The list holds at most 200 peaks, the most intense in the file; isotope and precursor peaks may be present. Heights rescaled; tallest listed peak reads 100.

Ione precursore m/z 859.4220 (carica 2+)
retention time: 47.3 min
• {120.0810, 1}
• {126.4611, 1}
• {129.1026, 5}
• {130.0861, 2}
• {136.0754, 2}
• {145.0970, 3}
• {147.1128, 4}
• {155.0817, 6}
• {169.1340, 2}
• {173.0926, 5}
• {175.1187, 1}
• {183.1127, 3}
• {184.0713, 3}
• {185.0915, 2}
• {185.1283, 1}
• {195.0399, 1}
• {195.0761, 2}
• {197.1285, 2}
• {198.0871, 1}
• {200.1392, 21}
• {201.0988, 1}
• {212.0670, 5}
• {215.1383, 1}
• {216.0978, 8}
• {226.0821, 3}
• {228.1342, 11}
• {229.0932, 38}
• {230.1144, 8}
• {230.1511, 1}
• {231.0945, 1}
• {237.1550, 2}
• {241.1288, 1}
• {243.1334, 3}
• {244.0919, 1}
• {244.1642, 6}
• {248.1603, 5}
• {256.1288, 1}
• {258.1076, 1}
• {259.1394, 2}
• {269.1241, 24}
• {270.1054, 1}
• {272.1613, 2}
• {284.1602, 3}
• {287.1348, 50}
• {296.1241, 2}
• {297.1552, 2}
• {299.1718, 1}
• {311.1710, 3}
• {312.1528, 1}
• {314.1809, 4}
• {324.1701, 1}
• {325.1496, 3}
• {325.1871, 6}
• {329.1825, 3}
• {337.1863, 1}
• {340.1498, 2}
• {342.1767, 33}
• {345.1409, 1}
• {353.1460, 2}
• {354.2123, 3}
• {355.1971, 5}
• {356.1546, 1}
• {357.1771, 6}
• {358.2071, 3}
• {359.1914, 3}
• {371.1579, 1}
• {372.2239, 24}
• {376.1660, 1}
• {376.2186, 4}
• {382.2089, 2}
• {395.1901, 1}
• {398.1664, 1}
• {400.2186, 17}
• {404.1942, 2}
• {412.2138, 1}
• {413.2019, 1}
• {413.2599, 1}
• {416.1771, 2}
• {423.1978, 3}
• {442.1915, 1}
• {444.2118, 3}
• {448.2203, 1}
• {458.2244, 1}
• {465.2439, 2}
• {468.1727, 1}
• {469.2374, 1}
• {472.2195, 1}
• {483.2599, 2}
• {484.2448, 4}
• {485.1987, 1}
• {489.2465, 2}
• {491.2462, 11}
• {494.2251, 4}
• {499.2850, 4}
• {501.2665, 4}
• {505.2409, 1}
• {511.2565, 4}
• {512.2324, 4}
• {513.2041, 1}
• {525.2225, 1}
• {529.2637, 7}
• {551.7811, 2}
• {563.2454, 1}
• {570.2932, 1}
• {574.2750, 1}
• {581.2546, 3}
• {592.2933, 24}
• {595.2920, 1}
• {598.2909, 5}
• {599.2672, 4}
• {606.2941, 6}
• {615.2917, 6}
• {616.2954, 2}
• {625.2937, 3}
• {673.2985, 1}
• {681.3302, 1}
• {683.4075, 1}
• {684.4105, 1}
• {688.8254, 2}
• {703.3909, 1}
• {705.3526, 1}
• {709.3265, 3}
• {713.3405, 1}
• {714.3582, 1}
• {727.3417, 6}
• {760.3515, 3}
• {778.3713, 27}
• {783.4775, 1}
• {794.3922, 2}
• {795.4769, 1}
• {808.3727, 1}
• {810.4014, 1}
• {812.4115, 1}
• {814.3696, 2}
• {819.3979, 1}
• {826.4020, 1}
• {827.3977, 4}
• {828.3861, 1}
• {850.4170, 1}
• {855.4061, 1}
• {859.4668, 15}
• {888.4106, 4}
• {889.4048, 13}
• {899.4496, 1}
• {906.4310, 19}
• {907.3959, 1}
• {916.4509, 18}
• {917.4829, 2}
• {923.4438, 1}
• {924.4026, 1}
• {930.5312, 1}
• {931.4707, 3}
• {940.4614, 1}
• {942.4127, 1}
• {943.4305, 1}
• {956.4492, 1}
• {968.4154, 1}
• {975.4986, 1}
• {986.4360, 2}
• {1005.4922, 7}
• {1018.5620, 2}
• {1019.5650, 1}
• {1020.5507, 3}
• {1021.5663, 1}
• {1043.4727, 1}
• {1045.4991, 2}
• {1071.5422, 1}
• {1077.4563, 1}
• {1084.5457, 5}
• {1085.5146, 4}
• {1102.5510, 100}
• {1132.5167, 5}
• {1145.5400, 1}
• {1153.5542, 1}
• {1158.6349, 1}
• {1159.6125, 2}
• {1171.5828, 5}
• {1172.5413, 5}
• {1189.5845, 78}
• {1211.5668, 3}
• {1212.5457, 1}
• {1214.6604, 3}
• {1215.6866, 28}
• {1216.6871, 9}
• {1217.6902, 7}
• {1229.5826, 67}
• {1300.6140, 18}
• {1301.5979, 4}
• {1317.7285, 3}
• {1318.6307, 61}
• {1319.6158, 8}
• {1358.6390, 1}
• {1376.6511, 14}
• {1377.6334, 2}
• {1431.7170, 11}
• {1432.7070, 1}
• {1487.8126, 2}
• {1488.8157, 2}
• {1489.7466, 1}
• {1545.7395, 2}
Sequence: ATNIESPVQWTDQTK, confident, 99%
Modifications: none; Molecular formula: C74H116N20O27; Mass error: -1.4 ppm; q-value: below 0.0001; Protein: Uncharacterized protein (SMACR_01565, A0A8S9A0T6); Taxon: Sordaria macrospora
Annotated peaks:
- y1-18, 129.10
- y1-17, 130.09
- a2, 145.10
- y1, 147.11
- b2-18, 155.08
- int. PV-28, 169.13
- b2, 173.09
- int. SP, 185.09
- int. PV, 197.13
- int. TN-18, 198.09
- int. NI-28, 200.14
- int. IE-28, 215.14
- int. TN, 216.10
- int. NI, 228.13
- int. QT, 230.11
- y2-18, 230.15
- int. IE, 243.13
- int. DQ, 244.09
- y2, 248.16
- a3, 259.14
- b3-18, 269.12
- b3-17, 270.11
- int. SPV, 284.16
- b3, 287.13
- int. TNI-18, 311.17
- int. PVQ, 325.19
- int. TNI, 329.18
- int. TDQ, 345.14
- int. NIE, 357.18
- y3-18, 358.21
- y3-17, 359.19
- a4, 372.22
- y3, 376.22
- b4-18, 382.21
- b4, 400.22
- int. ESPV, 413.20
- int. NIES, 444.21
- int. TNIE, 458.22
- y4, 491.25
- a5, 501.27
- b5-17, 512.23
- b5, 529.26
- y9^2, 551.78
- y5, 592.29
- y10^2, 595.29
- b6-17, 599.27
- b7, 713.34
- int. PVQWTD, 727.34
- y6, 778.37
- b8, 812.41
- prec-18^2, 850.42
- y7-17, 889.40
- y7, 906.43
- b9-17, 923.44
- y8, 1005.49
- y9-18, 1084.55
- y9, 1102.55
- y10-18, 1171.58
- y10, 1189.58
- y11-18, 1300.61
- y11-17, 1301.60
- y11, 1318.63
- y12, 1431.72

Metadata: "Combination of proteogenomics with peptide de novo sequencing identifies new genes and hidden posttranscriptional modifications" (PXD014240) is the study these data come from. Sample organism: Sordaria macrospora. Recorded for this sample: strain: R19027 (wild type); genotype: wild type; genome: PRJNA391581; material: mycelium; time: 7 days; medium: BMM liquid medium; method: trypsin digestion, pH 8. The digest was prepared with trypsin.